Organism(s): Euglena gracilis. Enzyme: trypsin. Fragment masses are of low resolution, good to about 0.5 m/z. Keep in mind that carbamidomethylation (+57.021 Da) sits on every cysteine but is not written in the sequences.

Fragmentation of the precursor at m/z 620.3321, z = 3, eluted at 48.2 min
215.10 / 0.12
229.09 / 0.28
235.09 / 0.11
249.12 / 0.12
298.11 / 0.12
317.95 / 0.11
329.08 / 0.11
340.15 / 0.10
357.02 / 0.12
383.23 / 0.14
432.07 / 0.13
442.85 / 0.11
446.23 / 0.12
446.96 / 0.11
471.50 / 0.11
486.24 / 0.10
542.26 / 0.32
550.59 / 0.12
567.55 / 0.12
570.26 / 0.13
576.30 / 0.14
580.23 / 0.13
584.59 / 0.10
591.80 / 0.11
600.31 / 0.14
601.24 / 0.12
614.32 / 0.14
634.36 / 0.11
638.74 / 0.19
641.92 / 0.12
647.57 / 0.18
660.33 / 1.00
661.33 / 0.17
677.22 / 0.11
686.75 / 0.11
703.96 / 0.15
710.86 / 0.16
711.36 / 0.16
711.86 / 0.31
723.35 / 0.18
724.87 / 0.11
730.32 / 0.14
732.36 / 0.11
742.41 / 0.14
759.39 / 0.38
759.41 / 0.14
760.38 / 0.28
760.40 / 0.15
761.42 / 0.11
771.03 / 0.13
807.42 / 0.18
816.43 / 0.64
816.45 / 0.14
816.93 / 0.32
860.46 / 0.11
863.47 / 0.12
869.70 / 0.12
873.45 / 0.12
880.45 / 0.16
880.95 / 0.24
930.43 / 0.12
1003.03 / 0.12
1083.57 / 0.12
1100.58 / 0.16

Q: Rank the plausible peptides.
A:
  VEIPHFYLTVDVAVEK, probability 99%

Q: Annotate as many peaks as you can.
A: y4 = 446.23, y6 = 660.33, y7 = 759.39, y8 = 860.46, y12^2 = 710.86, y14^2 = 816.43, y15^2 = 880.95, b2 = 229.09, b5 = 576.30, b6 = 723.35, b9 = 1100.58, b10^2 = 600.31, y7-NH3 = 742.41, b9-H2O^2 or b9-NH3^2 = 542.26, parent-H2O^3 = 614.32, y6 M+1 = 661.33

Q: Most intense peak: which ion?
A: The identity of the m/z 660.33 peak is y6: the last 6 residues (DVAVEK), charge 1+.

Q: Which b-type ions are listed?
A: b2, b5, b6, b9 and b10.